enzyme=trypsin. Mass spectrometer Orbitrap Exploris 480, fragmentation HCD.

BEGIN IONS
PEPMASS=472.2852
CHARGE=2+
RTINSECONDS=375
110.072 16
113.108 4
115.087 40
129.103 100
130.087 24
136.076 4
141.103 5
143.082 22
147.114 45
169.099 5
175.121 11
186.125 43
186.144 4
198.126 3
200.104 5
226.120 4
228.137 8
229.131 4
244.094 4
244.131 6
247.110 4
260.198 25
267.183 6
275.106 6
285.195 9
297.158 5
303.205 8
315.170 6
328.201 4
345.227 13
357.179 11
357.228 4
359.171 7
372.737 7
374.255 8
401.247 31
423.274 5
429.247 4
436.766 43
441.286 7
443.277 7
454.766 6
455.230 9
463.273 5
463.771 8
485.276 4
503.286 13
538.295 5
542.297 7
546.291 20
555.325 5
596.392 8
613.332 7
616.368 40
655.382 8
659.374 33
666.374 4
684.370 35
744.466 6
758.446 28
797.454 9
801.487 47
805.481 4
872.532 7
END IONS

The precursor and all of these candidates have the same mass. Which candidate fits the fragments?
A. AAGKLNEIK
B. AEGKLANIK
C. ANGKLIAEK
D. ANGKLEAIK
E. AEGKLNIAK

Answer: A

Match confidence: 99%
Interpreted peaks: a2 at 115.087, y1-18 at 129.103, y1-17 at 130.087, b2 at 143.082, y1 at 147.114, internal GK at 186.125, b3 at 200.104, internal LN at 228.137, internal NE at 244.094, y2 at 260.198, b4 at 328.201, internal LNE at 357.179, y6(2+) at 372.737, y7(2+) at 401.247, b5-18 at 423.274, y8(2+) at 436.766, b5 at 441.286, parent-17(2+) at 463.771, y4-18 at 485.276, y4 at 503.286, b6-17 at 538.295, b6 at 555.325, y5 at 616.368, b7 at 684.370, y6 at 744.466, b8 at 797.454, y7 at 801.487, y8 at 872.532